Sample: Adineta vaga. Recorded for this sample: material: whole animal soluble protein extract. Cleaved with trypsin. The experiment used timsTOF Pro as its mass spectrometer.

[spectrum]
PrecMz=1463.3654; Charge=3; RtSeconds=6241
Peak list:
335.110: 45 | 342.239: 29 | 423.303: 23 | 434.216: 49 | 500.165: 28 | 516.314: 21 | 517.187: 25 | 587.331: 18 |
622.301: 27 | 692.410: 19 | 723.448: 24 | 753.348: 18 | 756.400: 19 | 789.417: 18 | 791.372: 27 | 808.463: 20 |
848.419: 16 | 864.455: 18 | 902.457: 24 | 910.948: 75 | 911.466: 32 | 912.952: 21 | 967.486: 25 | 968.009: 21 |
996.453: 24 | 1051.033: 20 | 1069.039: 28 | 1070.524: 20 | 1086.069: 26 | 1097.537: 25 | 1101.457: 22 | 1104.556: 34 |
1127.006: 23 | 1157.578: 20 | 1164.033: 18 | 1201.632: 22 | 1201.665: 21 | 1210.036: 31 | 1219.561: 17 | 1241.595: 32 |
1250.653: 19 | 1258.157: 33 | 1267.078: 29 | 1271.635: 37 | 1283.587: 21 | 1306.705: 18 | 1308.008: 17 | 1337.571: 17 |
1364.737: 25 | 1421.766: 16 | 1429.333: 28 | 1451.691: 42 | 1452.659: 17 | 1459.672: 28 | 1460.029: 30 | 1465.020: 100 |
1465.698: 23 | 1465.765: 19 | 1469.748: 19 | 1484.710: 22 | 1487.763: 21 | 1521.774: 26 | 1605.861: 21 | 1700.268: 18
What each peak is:
b5-17	500.165
b5	517.187
y17^2+	910.948
y18^2+	967.486
y9	996.453
b10-17	1101.457
y12	1283.587
b13	1459.672
y28^2+	1521.774
Leading candidate: DSNEASWTQVLDILEFMSDATTIPILVDADTGFGNFNNAR (very weak) or ARTGTMLRARPIPLQSVPGGDENNNNSEESQC(cam)ATTLC(cam)GASK (very weak)
Neutral mass: 4387.074 Da